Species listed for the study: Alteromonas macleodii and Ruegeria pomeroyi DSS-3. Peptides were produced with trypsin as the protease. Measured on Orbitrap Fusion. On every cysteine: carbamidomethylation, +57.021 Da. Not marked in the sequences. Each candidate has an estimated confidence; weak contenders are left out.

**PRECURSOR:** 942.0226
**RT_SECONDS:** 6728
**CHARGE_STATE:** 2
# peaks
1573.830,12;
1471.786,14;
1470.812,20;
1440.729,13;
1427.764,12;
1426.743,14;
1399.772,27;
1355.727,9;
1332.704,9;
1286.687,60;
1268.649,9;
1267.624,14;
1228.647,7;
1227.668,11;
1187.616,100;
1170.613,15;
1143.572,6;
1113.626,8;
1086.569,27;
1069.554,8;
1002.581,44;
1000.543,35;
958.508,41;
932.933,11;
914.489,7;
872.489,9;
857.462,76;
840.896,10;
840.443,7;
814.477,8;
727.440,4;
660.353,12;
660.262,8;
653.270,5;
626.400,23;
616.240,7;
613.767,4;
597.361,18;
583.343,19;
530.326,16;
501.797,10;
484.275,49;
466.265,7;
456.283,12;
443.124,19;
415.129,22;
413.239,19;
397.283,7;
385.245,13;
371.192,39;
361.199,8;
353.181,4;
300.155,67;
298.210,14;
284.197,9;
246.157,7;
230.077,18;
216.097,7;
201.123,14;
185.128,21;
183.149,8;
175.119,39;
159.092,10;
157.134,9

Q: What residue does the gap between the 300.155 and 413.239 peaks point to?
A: The distance between the peaks is 113.084, which fits the residue mass of leucine or isoleucine (L/I), 113.084.

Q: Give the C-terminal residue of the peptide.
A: The residue is arginine (R).

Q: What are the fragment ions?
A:
ion	m/z
y1 +R	175.119
y2 +W	361.199
y8	857.462
y9 +T	958.508
y10 +Q	1086.569
y11 +T	1187.616
y12 +V	1286.687
y13 +L	1399.772
y14 +A	1470.812
b2 +IA	185.128
b3 +D	300.155
b4 +I	413.239
b5 +A	484.275
b6 +L	597.361
y8-NH3	840.443
b5-H2O	466.265
a2	157.134
a4	385.245
a5	456.283
internal-VT	201.123
internal-GTG	216.097
internal-ALV	284.197
internal-IAL	298.210
internal-ADIA	371.192
internal-IALV	397.283
imm W	159.092

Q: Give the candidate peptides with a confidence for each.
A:
1) IADIALVTQTPGTGAIWR, 99%